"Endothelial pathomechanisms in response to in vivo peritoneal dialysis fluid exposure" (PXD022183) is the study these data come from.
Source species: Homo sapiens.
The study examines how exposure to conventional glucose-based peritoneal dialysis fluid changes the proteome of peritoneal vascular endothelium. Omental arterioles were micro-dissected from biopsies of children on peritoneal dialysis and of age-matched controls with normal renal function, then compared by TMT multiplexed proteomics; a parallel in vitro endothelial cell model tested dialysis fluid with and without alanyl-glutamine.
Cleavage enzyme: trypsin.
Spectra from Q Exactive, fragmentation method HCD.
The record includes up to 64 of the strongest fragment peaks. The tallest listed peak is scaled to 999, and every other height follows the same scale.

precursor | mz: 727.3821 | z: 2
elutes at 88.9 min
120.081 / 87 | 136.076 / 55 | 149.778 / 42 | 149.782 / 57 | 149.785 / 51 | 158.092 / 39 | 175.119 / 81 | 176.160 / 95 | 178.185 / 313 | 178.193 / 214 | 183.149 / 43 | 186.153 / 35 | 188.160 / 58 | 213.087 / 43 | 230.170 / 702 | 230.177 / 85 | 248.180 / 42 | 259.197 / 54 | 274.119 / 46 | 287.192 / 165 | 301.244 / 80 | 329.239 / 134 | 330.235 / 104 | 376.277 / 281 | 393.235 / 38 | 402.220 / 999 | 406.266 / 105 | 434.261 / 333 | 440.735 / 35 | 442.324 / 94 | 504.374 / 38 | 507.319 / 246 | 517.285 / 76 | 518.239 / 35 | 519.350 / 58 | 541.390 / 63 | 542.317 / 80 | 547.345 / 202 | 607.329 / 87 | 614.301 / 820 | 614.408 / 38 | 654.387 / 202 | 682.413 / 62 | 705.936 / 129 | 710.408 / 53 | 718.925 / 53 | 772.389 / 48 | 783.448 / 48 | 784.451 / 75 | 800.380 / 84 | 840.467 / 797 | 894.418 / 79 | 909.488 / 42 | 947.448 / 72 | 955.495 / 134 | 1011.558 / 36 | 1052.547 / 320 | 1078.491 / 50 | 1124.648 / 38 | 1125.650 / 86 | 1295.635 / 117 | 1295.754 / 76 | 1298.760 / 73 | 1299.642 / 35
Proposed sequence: [TMT6plex]-GDPN[Deamidated]WFMK[TMT6plex], 99%
Mods: a TMT 6/10/11-plex tag on the N-terminus, deamidation on N4 and a TMT 6/10/11-plex tag on K8
Chemical formula: C62[13C]8H102N12[15N]2O17S
Error: +1.3 ppm
Matched intensity: 57%
Bond coverage: 7 of 7
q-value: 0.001
Protein: Transgelin (TAGLN, Q01995)
Residues: 147-154
Observed mass: 1452.750 Da
Explained peaks: y_1 at 376.277, y_2 at 507.319, y_3 at 654.387, y_4 at 840.467, y_5 at 955.495, y_6 at 1052.547, b_1 at 287.192, b_2 at 402.220, b_4 at 614.301, b_5 at 800.380, b_6 at 947.448, b_7 at 1078.491, a_1 at 259.197, a_5 at 772.389, internal DP at 213.087, imm. F at 120.081, intact tag at 230.170